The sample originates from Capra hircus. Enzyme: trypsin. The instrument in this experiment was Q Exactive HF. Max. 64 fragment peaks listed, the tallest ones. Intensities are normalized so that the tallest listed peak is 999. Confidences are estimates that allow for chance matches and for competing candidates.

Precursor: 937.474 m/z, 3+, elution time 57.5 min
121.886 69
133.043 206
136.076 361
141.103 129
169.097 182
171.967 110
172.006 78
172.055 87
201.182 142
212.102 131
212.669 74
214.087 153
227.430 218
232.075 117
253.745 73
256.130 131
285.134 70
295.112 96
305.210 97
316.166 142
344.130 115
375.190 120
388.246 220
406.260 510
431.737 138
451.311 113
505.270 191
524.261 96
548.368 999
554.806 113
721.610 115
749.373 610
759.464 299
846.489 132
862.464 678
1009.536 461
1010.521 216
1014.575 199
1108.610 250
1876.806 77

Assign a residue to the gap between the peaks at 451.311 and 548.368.
The separation is 97.057, consistent with proline (P) at residue mass 97.053.

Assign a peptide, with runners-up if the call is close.
1. [iTRAQ8plex]-TPMDIFVC[Carbamidomethyl]AYFM[Oxidation]PASPNPK[iTRAQ8plex]	very strong

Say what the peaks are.
133.043 (imm(C(cam))); 136.076 (imm(Y)); 141.103 (internal PA-CO); 169.097 (internal PA); 212.102 (internal PN); 232.075 (internal C[Carbamidomethyl]A); 256.130 (internal PAS); 295.112 (internal FM[Oxidation]); 305.210 (tag ion); 406.260 (b1+); 451.311 (y1+); 548.368 (y2+); 749.373 (b4+); 759.464 (y4+); 846.489 (y5+); 862.464 (b5+); 1009.536 (b6+); 1014.575 (y7+); 1108.610 (b7+)

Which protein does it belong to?
Vitamin D-binding protein (GC, A0A8C2RP84), residues 326 to 344.

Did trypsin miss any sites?
None were missed.

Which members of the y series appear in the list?
y1, y2, y4, y5 and y7.

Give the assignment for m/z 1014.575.
m/z 1014.575, ion y7+, the last 7 residues (PASPNPK), charge 1+.